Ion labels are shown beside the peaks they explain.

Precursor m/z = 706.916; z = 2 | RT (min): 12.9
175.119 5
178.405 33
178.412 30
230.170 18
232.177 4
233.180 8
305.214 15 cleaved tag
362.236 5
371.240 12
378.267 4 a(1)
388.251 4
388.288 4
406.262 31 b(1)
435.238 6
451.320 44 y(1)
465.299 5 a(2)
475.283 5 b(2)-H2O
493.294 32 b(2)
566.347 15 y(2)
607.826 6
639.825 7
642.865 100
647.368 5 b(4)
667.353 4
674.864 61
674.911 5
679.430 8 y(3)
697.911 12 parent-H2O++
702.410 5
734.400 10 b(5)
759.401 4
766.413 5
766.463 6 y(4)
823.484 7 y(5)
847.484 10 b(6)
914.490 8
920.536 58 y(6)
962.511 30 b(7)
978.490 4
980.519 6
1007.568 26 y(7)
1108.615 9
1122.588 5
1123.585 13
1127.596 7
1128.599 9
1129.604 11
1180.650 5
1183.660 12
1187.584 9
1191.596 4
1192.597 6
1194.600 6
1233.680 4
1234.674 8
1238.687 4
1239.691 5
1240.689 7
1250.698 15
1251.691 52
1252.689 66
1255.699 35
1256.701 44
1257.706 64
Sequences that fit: {"(+304.21)-TSPGSLDK(+304.21)": 0.99}
Modified residues: a TMTpro tag on the N-terminus and a TMTpro tag on K8; Cleavages seen: 7 of 7; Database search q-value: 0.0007; Precursor neutral mass: 1411.817 Da; Residues whose order the peaks leave open: none

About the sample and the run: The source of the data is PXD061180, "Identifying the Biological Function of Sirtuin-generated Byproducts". organism=Homo sapiens. The sample: strain: HCT116; material: cell lysate; extract: soluble fraction after 48-58 °C heat gradient; multiplexed treatments: water control, O-acetyl-ADP-ribose, ADP-ribose, nicotinamide, NAD, AMP (1 mM each). The sample was digested using trypsin. Acquisition details: instrument Orbitrap Fusion Lumos, fragmentation HCD.